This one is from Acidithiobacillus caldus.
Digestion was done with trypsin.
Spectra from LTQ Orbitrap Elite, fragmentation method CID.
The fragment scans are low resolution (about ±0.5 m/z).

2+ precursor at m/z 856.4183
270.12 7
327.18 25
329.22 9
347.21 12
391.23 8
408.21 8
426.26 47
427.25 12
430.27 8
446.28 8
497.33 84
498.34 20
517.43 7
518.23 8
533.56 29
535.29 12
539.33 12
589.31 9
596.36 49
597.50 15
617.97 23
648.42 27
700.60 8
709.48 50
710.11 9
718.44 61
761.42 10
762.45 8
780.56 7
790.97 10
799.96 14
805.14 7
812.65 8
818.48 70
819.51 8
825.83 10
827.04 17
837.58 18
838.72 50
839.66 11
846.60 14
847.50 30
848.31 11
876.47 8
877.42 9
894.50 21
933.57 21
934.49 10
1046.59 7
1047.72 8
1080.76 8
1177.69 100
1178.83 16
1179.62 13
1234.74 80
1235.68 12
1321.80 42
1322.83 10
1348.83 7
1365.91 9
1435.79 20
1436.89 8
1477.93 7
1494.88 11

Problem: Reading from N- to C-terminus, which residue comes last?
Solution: Lysine, symbol K.

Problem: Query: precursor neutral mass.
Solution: 1710.822 Da, which is the difference m/z − 1.00728 multiplied by 2.

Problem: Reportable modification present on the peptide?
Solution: No, nothing to report.

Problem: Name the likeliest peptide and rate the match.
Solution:
1. LYNSGPFDGLDSVEAK [very high, 99%]

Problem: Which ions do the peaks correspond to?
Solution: 1177.69: y11, 1234.74: y12, 818.48: y8, 718.44: y14(2+), 709.48: y14-18(2+), 1321.80: y13, 847.50: precursor-18(2+), 648.42: y6, 617.97: y12(2+), 894.50: b8, 933.57: y9, 1435.79: y14, 1178.83: y11 M+1, 799.96: y15(2+), 1235.68: y12 M+1, 535.29: b5, 347.21: y3, 1494.88: b14, 1322.83: y13 M+1, 761.42: b7-18 or y7, 329.22: y3-18, 877.42: b8-17, 589.31: y11(2+), 391.23: b3, 518.23: b5-17, 1080.76: y10, 876.47: b8-18, 819.51: y8 M+1, 1436.89: y14 M+1, 446.28: y4, 1047.72: b10-17, 1348.83: b13-17, 1477.93: b14-17, 517.43: b5-18, 1046.59: b10-18

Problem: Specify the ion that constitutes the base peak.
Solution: The annotation at m/z 1177.69 is y11, which stands for the last 11 residues (PFDGLDSVEAK), charge 1+.